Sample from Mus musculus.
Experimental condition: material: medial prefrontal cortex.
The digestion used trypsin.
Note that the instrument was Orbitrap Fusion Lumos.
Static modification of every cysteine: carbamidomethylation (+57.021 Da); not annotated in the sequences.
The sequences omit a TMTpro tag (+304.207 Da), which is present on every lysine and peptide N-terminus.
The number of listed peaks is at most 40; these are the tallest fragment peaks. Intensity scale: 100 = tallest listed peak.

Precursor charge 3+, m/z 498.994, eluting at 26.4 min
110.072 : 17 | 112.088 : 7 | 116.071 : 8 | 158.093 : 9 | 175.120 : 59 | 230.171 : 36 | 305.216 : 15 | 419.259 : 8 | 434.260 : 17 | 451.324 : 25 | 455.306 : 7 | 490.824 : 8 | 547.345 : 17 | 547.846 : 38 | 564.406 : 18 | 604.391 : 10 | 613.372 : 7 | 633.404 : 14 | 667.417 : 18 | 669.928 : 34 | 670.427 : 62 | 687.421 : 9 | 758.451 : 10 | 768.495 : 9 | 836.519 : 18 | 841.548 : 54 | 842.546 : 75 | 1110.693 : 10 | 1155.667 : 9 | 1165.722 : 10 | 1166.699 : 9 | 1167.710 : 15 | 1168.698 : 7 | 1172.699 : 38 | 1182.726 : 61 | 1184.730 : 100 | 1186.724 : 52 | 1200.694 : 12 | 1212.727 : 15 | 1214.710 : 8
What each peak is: 175.120 is y(1) +R, 687.421 is y(6), 758.451 is y(7) +A, 455.306 is b(3)++ +KAT, 490.824 is b(4)++ +A, 547.846 is b(5)++ +N, 604.391 is b(6)++ +I, 158.093 is y(1)-NH3, 112.088 is imm. R-NH3, 305.216 is tag ion
Putative IDs:
* KATANILR 99%
PTMs: only the fixed ones
Chemical formula: C54[13C]14H121N15[15N]4O17
Protein match: Ras-specific guanine nucleotide-releasing factor 2 (Rasgrf2, P70392)
Taxon: Mus musculus
Order taken from the database: none